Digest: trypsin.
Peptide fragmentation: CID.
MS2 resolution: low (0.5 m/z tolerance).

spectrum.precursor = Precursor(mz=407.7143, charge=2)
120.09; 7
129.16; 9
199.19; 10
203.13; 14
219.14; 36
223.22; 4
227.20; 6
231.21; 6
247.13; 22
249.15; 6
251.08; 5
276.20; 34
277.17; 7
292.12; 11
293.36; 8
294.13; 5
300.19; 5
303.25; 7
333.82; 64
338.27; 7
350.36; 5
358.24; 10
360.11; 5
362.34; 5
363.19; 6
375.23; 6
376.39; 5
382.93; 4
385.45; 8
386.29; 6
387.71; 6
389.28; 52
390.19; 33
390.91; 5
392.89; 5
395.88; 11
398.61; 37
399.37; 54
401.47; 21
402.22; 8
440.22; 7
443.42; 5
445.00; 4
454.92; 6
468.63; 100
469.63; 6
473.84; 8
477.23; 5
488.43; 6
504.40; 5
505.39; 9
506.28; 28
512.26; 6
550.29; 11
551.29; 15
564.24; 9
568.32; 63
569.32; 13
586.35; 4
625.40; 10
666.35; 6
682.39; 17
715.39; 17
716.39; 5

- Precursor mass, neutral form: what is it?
  813.414 Da, which is the difference m/z − 1.00728 multiplied by 2.

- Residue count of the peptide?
  The peptide has 7 residues.

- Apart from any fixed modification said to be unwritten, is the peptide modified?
  No modifications to list.

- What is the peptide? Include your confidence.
  VFQHLGN (high)

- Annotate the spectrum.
  568.32 -> y5 | 398.61 -> precursor-H2O++ | 219.14 -> a2 | 247.13 -> b2 | 715.39 -> y6 | 682.39 -> b6 | 551.29 -> y5-NH3 | 569.32 -> y5 M+1 | 550.29 -> y5-H2O | 625.40 -> b5 | 358.24 -> b3-NH3 | 120.09 -> immonium F | 303.25 -> y3 | 440.22 -> y4 | 512.26 -> b4 | 375.23 -> b3 | 716.39 -> y6 M+1

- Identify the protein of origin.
  Leucine-rich repeat-containing protein 15 (LRRC15, Q8TF66), residues 192 to 198.

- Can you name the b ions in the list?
  b2, b3, b4, b5 and b6.

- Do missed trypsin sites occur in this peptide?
  Missed sites: 0.

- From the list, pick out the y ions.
  y3, y4, y5 and y6.